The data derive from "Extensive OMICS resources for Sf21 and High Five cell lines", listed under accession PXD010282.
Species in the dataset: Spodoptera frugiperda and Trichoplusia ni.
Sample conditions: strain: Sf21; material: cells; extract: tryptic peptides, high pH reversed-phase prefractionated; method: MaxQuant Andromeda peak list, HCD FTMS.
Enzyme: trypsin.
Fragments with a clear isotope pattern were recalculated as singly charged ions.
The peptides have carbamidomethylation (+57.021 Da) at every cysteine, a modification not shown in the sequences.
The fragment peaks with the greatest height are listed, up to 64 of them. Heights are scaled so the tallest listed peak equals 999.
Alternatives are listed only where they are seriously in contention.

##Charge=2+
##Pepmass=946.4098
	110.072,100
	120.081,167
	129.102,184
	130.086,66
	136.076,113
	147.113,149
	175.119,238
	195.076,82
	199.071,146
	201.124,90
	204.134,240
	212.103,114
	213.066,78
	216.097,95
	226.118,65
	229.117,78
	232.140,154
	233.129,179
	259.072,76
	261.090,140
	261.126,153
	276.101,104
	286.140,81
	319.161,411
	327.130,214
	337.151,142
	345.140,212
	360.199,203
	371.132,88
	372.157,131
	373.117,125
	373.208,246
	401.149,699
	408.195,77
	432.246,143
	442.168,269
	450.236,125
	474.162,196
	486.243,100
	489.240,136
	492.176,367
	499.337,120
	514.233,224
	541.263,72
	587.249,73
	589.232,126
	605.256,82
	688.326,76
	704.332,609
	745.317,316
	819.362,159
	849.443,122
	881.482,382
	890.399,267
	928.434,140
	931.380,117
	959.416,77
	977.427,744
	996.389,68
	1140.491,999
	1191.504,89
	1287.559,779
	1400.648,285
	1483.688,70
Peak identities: y1 +R at 175.119, y2 +G at 232.140, y3 +Q at 360.199, y4 +E at 489.240, y6 +SQ at 704.332, y7 +D at 819.362, y8 +A at 890.399, y9 +S at 977.427, y10 +Y at 1140.491, y11 +F at 1287.559, y12 +L at 1400.648, b3 +DTQ at 345.140, b4 +M(ox) at 492.176, b5 +L at 605.256, y9-H2O at 959.416, y13-CH4SO at 1483.688, b2-H2O at 199.071, b3-H2O at 327.130, b4-H2O at 474.162, b5-CH4SO at 541.263, b5-H2O at 587.249, b6-CH4SO at 688.326, internal SQ at 216.097, internal M(ox)L at 261.126, internal QM(ox) at 276.101, internal M(ox)LF at 408.195, F immonium at 120.081, Y immonium at 136.076
Likeliest peptide: DTQM(ox)LFYSADSQEQGR (almost certain)
Chemical formula: C78H118N22O31S | Calculated mass: 1890.8054 Da | Mass error: -0.2 ppm | Source protein: Glycine--tRNA ligase (LOC118263057, A0A9R0CVK4) | Protein positions: 365-380 | Organism: Spodoptera frugiperda | Neutral mass: 1890.805 Da